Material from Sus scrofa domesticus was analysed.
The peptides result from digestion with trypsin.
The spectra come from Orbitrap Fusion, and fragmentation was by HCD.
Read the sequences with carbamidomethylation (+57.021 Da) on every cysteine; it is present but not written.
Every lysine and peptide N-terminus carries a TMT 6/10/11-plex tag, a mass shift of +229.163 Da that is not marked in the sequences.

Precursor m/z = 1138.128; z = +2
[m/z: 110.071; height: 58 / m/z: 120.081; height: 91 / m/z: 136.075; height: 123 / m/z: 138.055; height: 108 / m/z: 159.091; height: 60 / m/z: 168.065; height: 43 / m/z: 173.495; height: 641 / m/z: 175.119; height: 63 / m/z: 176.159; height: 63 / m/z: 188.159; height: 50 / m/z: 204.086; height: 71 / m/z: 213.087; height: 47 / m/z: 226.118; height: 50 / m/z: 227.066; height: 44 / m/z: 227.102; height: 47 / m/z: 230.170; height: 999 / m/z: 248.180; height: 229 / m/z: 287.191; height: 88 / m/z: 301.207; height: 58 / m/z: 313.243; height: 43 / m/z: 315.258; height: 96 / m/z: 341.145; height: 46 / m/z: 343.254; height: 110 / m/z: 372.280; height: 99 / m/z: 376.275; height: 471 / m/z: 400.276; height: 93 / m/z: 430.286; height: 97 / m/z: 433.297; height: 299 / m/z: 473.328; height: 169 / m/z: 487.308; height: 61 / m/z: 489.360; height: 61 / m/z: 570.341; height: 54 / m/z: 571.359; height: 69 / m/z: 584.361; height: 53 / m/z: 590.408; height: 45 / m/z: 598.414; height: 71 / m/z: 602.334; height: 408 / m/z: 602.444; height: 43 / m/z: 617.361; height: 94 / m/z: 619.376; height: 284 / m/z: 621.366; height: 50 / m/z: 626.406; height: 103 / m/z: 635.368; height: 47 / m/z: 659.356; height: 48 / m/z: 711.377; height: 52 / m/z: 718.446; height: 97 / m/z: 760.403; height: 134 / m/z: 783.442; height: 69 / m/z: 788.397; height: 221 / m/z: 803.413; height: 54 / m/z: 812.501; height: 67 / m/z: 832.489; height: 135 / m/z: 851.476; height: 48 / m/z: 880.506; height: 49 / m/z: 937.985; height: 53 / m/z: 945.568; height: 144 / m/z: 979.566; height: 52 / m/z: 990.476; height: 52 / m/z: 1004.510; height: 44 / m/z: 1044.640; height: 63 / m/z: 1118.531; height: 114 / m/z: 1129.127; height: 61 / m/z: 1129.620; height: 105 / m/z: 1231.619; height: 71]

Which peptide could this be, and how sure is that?
GLSDGEW[Oxidation]QLVLNVWGK
Confidence: 90%

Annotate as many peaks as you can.
| m/z | ion |
|---|---|
| 376.275 | y1+ |
| 433.297 | y2+ |
| 619.376 | y3+ |
| 718.446 | y4+ |
| 832.489 | y5+ |
| 945.568 | y6+ |
| 1044.640 | y7+ |
| 287.191 | b1+ |
| 400.276 | b2+ |
| 487.308 | b3+ |
| 602.334 | b4+ |
| 659.356 | b5+ |
| 788.397 | b6+ |
| 990.476 | b7+ |
| 1118.531 | b8+ |
| 1231.619 | b9+ |
| 372.280 | a2+ |
| 760.403 | a6+ |
| 1129.127 | parent-H2O++ |
| 1129.620 | parent-NH3++ |
| 159.091 | W immonium |
| 230.170 | intact tag |

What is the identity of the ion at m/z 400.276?
m/z: 400.276 | Ion: b2+ | Description: the first 2 residues (GL), charge 1+